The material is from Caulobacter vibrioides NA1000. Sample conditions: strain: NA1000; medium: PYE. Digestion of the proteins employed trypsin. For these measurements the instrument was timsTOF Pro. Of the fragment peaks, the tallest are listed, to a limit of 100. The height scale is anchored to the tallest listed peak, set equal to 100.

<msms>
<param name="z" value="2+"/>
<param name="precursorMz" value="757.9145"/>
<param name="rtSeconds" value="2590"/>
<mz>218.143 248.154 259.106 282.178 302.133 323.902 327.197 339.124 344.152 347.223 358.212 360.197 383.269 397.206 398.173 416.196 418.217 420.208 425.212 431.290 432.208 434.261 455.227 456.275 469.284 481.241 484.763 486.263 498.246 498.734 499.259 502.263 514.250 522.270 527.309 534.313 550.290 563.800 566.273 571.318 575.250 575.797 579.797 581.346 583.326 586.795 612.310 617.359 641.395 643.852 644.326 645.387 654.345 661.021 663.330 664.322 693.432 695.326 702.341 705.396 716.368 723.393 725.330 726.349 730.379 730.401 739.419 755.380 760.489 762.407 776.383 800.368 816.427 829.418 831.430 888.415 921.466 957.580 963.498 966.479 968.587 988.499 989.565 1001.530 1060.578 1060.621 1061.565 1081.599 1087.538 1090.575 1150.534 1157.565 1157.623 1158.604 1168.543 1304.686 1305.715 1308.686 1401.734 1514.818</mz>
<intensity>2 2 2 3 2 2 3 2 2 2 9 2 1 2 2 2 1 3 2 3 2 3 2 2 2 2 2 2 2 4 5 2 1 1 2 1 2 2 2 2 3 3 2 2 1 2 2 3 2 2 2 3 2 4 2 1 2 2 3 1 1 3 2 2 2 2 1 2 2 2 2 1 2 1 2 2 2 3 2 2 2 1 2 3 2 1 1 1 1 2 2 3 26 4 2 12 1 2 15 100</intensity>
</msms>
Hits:
1. LPFPAINVNDSVTK (very strong, 99%)
Theoretical neutral mass: 1513.8140 Da | Share of listed intensity explained: 51% | Bond coverage: 8 of 13 | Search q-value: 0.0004 | Measured neutral mass: 1513.814 Da | Cleavage: one end was not made by the enzyme | Residues whose order the peaks leave open: A5-N7, N9-D10, V12-K14
Fragment ions: 347.223: y3; 434.261: y4; 663.330: y6; 762.407: y7; 1060.578: y10; 1157.623: y11; 1304.686: y12; 1401.734: y13; 358.212: b3; 486.263: y9-H2O^2+; 522.270: y10-NH3^2+; 643.852: y12-H2O^2+; 644.326: y12-NH3^2+; 1514.818: precursor; 302.133: internal-DSV